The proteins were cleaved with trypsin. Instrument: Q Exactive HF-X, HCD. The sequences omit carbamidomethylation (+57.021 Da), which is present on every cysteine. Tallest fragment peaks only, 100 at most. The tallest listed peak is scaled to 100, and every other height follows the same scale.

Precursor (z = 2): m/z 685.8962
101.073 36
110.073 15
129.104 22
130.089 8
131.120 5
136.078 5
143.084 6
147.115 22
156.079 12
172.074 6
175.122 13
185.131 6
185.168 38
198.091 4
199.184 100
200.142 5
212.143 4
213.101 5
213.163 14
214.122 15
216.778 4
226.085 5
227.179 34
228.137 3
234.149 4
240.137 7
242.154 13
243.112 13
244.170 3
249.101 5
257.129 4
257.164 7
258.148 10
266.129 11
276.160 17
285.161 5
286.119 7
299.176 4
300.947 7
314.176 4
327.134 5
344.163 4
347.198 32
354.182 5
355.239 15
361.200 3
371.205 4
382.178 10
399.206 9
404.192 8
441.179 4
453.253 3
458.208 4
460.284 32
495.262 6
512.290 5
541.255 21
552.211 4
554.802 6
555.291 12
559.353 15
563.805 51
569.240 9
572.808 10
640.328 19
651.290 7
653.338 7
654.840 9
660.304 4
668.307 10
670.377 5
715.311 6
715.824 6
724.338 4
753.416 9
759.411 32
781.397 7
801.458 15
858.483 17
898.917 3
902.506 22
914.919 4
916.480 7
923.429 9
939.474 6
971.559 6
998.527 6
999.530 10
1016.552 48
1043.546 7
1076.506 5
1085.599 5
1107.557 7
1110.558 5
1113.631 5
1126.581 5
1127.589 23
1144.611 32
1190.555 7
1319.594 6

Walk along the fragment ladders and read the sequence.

Charge 2+ and m/z 685.8962 put the neutral mass of the precursor at 1369.778 Da.

y ions: C-terminus first, starting mass water plus a proton (19.018):
y1 147.115: +128.097 = K
y2 276.160: +129.045 = E
y3 347.198: +71.038 = A
y4 460.284: +113.086 = L/I
y5 559.353: +99.069 = V
y7 801.458: +242.105 = possibly N + Q
y8 902.506: +101.048 = T
y9 1016.552: +114.046 = N
y10 1144.611: +128.059 = Q
What is left from the last y ion to MH+: 226.17 = a gap consistent with L/I + L/I

b ladder, starting at 1.007 for a proton, read from the N-terminus:
b2 227.179: +226.172 = a gap consistent with L/I + L/I
b3 355.239: +128.060 = Q

Reading, N- to C-terminus: [gap 226.172]QNT[gap 242.105]VLAEK (unresolved stretches are given as masses). Leu and Ile weigh the same, so both are written L.

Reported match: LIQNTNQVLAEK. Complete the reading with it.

226.172 Da is LI, whose residues add up to 226.168.
242.105 Da is NQ, whose residues add up to 242.102.
Whole peptide: calculated 1369.757 Da, measured 1369.778.

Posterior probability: 99%
Fragment assignments:
147.115  y1+
276.160  y2+
347.198  y3+
460.284  y4+
559.353  y5+
801.458  y7+
902.506  y8+
1016.552  y9+
1144.611  y10+
572.808  y10++
227.179  b2+
355.239  b3+
129.104  y1-H2O+
130.089  y1-NH3+
258.148  y2-H2O+
999.530  y9-NH3+
1127.589  y10-NH3+
563.805  y10-H2O++
199.184  a2+
185.131  int. LA
200.142  int. QV-CO
228.137  int. QV
242.154  int. IQ
243.112  int. QN
314.176  int. LAE
344.163  int. QNT
458.208  int. QNTN
101.073  immonium Q
Probably mixed in: IVNGNIQENCYIVHNDR, charge 3, m/z 686.68; its peaks: y1+ 175.122, b2+ 213.163, y3+ 404.192, y4+ 541.255, y5+ 640.328, y6+ 753.416, y7+ 916.480, y8+ 1076.506, y9+ 1190.555, y10+ 1319.594